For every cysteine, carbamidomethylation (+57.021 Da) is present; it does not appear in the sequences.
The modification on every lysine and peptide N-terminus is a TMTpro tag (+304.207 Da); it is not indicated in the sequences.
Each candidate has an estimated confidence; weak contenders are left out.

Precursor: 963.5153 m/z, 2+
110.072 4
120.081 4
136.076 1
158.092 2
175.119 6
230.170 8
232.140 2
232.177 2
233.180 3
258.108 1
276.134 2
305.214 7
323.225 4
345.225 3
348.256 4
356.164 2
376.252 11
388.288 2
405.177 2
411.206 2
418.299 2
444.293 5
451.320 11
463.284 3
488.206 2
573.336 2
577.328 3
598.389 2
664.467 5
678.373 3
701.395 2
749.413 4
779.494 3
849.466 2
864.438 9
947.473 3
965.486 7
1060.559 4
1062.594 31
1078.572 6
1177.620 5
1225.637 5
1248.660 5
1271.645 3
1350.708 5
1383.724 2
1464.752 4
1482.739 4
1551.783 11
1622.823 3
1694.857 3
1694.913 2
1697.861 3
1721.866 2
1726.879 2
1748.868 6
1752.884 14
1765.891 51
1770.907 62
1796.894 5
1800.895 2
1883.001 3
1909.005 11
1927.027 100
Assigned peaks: 175.119 -> y1+ +R, 232.140 -> y2+ +G, 345.225 -> y3+ +L, 444.293 -> y4+ +V, 573.336 -> y5+ +E, 701.395 -> y6+ +Q, 1062.594 -> y9+ +TLF, 1177.620 -> y10+ +D, 1248.660 -> y11+ +A, 376.252 -> b1+ +A, 463.284 -> b2+ +S, 577.328 -> b3+ +N, 678.373 -> b4+ +T, 749.413 -> b5+ +A, 864.438 -> b6+ +D, 965.486 -> b7+ +T, 1078.572 -> b8+ +L, 1225.637 -> b9+ +F, 1482.739 -> b11+ +QE, 158.092 -> y1-NH3+, 947.473 -> b7-H2O+, 1060.559 -> b8-H2O+, 348.256 -> a1+, 405.177 -> int(FQE), 120.081 -> imm(F), 305.214 -> intact tag
Best match: ASNTADTLFQEVLGR
Probability correct: 0.99
Alternative assignments: -
Modified residues: only the fixed ones; Molecular formula: C77[13C]7H137N21[15N]2O28; Calculated monoisotopic mass: 1925.0179 Da; Backbone bonds with an ion: 14 of 14; Organism: Python bivittatus; Measured neutral mass: 1925.016 Da

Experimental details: Sample species: Python bivittatus. The sample: material: heart ventricle tissue; mixed: pooled feeding timepoints (TMT multiplex). The protease used was trypsin. Note that the instrument was Q Exactive HF-X. Charge deconvolution was applied to those fragments whose charge was readable.